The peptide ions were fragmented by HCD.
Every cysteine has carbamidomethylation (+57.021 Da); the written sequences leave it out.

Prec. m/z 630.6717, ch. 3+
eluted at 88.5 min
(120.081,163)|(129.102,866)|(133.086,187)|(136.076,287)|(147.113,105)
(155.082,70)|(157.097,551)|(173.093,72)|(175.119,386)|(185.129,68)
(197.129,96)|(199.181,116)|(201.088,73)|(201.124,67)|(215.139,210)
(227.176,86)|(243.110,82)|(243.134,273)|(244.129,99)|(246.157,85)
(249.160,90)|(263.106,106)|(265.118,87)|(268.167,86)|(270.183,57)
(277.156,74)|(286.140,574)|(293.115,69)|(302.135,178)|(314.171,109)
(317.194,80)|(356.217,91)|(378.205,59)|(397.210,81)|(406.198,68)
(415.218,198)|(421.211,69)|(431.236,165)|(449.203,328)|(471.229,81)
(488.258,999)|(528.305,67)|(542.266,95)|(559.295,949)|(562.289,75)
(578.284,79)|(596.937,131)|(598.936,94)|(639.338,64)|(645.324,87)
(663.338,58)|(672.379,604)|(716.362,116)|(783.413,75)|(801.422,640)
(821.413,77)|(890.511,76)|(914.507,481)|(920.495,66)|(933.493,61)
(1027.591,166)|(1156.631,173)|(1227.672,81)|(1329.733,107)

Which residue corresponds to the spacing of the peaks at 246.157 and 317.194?
A difference of 71.037 is observed; it matches alanine (A), residue mass 71.037.

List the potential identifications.
(+43.01)-LEYLTAEILELAGNAAR - near certain

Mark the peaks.
129.102 (a1) | 136.076 (immonium Y) | 155.082 (int. TA-H2O) | 157.097 (b1) | 173.093 (int. TA) | 175.119 (y1) | 185.129 (int. LA) | 197.129 (int. LT-H2O) | 199.181 (int. IL-CO) | 201.088 (int. AE) | 215.139 (int. LT) | 227.176 (int. IL) | 243.110 (int. AGN) | 243.134 (int. EI) | 246.157 (y2) | 249.160 (int. YL-CO) | 265.118 (int. EY-CO) | 277.156 (int. YL) | 286.140 (b2) | 293.115 (int. EY) | 302.135 (int. TAE) | 314.171 (int. AEI) | 317.194 (y3) | 356.217 (int. EIL) | 378.205 (int. YLT) | 406.198 (int. EYL) | 415.218 (int. LTAE) | 421.211 (a3) | 431.236 (y4) | 449.203 (b3) | 471.229 (y5-NH3) | 488.258 (y5) | 542.266 (y6-NH3) | 559.295 (y6) | 562.289 (b4) | 645.324 (b5-H2O) | 663.338 (b5) | 672.379 (y7) | 716.362 (b6-H2O) | 783.413 (y8-H2O) | 801.422 (y8) | 914.507 (y9) | 1027.591 (y10) | 1156.631 (y11) | 1227.672 (y12)

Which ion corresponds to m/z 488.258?
Ion: y5. m/z: 488.258. Corresponds to the last 5 residues (GNAAR), charge 1+.

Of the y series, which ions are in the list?
y1, y2, y3, y4, y5, y6, y7, y8, y9, y10, y11 and y12.

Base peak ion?
m/z: 488.258 | Ion: y5 | Description: the last 5 residues (GNAAR), charge 1+

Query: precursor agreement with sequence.
Referenced to the computed m/z of 630.6704, the error is +2.0 ppm.